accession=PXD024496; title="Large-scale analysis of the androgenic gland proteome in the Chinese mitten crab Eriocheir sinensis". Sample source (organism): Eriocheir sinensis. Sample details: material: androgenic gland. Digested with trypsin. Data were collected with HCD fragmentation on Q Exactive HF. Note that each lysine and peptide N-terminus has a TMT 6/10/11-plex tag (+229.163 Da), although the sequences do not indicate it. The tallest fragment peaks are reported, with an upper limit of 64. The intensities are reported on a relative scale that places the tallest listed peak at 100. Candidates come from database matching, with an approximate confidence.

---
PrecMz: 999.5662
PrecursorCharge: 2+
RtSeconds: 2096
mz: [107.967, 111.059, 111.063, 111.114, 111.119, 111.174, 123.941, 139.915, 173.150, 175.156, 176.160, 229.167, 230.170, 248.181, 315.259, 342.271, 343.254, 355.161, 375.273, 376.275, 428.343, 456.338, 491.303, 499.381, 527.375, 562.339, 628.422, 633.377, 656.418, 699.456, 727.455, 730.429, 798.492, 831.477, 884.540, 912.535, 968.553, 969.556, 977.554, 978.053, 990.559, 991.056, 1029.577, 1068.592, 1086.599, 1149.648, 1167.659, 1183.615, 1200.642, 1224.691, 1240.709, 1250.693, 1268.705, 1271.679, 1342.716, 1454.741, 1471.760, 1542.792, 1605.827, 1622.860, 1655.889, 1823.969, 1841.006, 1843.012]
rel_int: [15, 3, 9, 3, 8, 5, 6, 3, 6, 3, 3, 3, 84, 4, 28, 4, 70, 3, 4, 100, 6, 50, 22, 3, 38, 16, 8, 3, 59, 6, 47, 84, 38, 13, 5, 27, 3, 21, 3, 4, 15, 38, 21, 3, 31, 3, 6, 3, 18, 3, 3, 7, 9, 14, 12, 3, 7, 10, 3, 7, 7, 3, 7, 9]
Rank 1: IIAEAANGPTTPAADK (prob. 0.99)
Mods: only the fixed ones; Molecular formula: C82[13C]8H150N20[15N]2O28; Matched intensity: 90%; Bonds covered: 14 of 15; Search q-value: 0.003; Neutral mass: 1997.118 Da; Stretches of unproven order: P9-T10
Ions assigned: whole tag at 230.170, a1 at 315.259, b1 at 343.254, int(PAAD) at 355.161, y1 at 376.275, a2 at 428.343, b2 at 456.338, y2 at 491.303, a3 at 499.381, b3 at 527.375, y3 at 562.339, a4 at 628.422, y4 at 633.377, b4 at 656.418, a5 at 699.456, b5 at 727.455, y5 at 730.429, b6 at 798.492, y6 at 831.477, a7 at 884.540, b7 at 912.535, b8 at 969.556, precursor-H2O++ at 990.559, precursor-NH3++ at 991.056, y8 at 1029.577, y9-H2O at 1068.592, y9 at 1086.599, b10-H2O at 1149.648, b10 at 1167.659, y10-NH3 at 1183.615, y10 at 1200.642, a11 at 1240.709, b11-H2O at 1250.693, b11 at 1268.705, y11 at 1271.679, y12 at 1342.716, y13-NH3 at 1454.741, y13 at 1471.760, y14 at 1542.792, b15-NH3 at 1605.827, b15 at 1622.860, y15 at 1655.889